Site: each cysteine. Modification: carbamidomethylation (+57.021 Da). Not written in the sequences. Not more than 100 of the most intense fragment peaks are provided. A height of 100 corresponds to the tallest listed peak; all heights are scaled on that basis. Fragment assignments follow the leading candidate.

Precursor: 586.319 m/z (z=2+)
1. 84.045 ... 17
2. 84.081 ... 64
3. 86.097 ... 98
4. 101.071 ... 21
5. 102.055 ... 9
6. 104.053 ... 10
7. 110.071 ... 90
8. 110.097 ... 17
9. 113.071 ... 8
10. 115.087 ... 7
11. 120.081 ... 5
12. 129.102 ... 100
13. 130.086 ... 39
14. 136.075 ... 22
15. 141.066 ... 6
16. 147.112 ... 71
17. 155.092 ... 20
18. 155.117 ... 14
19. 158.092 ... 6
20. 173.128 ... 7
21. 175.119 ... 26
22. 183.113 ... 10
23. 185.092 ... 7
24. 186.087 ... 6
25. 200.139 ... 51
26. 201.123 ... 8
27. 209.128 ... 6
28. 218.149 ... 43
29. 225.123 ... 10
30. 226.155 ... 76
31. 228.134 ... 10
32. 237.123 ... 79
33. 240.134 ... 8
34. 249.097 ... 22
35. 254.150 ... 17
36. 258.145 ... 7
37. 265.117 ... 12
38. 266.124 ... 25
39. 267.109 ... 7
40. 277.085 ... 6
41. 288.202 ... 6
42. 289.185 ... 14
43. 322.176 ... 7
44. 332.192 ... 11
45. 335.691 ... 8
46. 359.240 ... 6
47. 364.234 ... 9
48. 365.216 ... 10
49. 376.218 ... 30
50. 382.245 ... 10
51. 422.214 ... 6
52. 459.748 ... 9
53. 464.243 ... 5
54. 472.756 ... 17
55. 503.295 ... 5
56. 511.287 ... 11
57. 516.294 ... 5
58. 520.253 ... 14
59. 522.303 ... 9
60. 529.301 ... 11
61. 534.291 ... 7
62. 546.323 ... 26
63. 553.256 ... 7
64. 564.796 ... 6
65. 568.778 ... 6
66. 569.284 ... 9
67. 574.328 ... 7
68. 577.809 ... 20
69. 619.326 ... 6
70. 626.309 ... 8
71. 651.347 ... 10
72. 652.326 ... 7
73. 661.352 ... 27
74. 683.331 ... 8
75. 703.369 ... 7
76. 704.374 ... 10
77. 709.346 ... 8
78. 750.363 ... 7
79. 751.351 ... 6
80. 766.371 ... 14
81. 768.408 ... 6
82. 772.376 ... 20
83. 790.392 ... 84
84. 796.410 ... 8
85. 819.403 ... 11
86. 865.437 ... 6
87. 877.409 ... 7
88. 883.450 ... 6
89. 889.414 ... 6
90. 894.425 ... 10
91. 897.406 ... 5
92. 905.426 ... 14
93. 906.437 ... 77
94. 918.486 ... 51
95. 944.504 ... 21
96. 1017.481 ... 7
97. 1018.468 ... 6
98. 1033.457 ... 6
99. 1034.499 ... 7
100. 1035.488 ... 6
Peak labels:
* 84.045 = Imm-E-18
* 84.081 = Imm-K-17
* 86.097 = Imm-L/I
* 102.055 = Imm-E
* 113.071 = a1
* 129.102 = y1-18
* 130.086 = y1-17
* 141.066 = b1
* 147.112 = y1
* 200.139 = y2-18
* 201.123 = y2-17
* 218.149 = y2
* 226.155 = a2
* 237.123 = b2-17
* 240.134 = internal-KE-18
* 254.150 = b2
* 258.145 = internal-KE
* 289.185 = y3
* 322.176 = y7-18^2
* 364.234 = b3-18
* 365.216 = b3-17
* 376.218 = y4
* 382.245 = b3
* 459.748 = y9^2
* 511.287 = b4
* 516.294 = y10^2
* 529.301 = y6-17
* 546.323 = y6
* 577.809 = p-17^2
* 626.309 = b5
* 661.352 = y7
* 683.331 = b6
* 772.376 = y8-18
* 790.392 = y8
* 796.410 = b7
* 865.437 = b8-18
* 883.450 = b8
* 918.486 = y9
Best hit: [Delta:H(2)C(2)]-NLKEDGISAAK
Confidence: 85%
Other candidates: anything else, probability 15%
Modifications: an acetaldehyde adduct on the N-terminus
Share of listed intensity explained: 59%
Bonds covered: 10 of 10
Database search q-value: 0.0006
Species: Mus musculus
Residues whose order the peaks leave open: none

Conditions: Organism(s): Mus musculus. The sample: material: whole brain lysate immunoprecipitate; treatment: anti-Gαo IP, GTPγS; dose: 100 µM nucleotide; extract: gel plug in-gel tryptic digest. For digestion, trypsin was used. Data acquired on Q Exactive Plus.